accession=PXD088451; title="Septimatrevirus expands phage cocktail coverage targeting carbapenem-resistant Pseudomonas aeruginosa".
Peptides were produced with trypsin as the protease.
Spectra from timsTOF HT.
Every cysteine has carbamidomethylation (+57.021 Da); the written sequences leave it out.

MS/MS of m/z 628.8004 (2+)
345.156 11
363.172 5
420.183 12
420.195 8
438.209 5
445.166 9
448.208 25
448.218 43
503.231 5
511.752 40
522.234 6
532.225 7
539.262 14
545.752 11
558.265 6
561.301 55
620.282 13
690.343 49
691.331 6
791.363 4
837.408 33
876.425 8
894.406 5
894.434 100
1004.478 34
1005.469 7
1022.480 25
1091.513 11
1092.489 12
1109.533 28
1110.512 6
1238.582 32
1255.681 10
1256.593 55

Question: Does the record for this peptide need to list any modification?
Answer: The answer is no.

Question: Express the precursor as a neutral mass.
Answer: The expression (m/z − 1.00728) × 2 evaluates to 1255.586 Da.

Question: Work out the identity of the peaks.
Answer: 894.434 (y8), 1256.593 (parent), 561.301 (y5), 690.343 (y6), 448.218 (y4), 511.752 (y9++), 1004.478 (y9-H2O), 837.408 (y7), 1109.533 (y10), 1022.480 (y9), 620.282 (parent-NH3++), 420.183 (b4), 1092.489 (y10-NH3), 1091.513 (y10-H2O), 345.156 (b3-H2O), 876.425 (y8-H2O), 1005.469 (y9-NH3), 503.231 (y9-NH3++), 363.172 (b3), 791.363 (b7-H2O)

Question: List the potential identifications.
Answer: FSQGFELGESR
Certainty: secure, 99%
Alternatives: -

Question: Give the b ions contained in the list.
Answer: b3 and b4.